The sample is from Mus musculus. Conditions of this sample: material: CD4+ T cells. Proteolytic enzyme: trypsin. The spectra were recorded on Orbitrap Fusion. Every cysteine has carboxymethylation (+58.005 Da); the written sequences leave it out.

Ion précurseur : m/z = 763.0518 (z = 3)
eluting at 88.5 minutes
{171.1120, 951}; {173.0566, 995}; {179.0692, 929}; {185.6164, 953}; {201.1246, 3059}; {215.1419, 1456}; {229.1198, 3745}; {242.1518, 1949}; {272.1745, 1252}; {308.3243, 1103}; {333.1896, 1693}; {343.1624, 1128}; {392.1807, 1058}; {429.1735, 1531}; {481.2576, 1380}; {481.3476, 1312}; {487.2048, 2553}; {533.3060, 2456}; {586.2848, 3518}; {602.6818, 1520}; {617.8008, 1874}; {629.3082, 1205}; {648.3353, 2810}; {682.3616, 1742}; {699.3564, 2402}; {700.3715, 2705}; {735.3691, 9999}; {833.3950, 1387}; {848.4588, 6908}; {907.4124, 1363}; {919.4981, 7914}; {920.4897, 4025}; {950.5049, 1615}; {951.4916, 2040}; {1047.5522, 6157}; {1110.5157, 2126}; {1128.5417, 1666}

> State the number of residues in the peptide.
Length: 21 residues.

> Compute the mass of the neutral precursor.
2286.134 Da, obtained as 3 × (m/z − 1.00728).

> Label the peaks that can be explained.
171.11 -> internal-LG, 201.12 -> a(2), 229.12 -> b(2), 242.15 -> internal-LQ, 333.19 -> y(3), 343.16 -> internal-IND, 429.17 -> internal-NDQA, 487.20 -> b(4), 533.31 -> y(5), 586.28 -> b(5), 648.34 -> y(6), 699.36 -> b(6), 735.37 -> y(7), 848.46 -> y(8), 919.50 -> y(9), 1047.55 -> y(10), 1110.52 -> b(10)-NH3

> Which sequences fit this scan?
VEEEVINDQALQALSDSLGTR (confidence 0.99)

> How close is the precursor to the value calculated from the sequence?
We calculate m/z 763.0519, so the error is -0.2 ppm.

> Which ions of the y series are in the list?
y3, y5, y6, y7, y8, y9 and y10.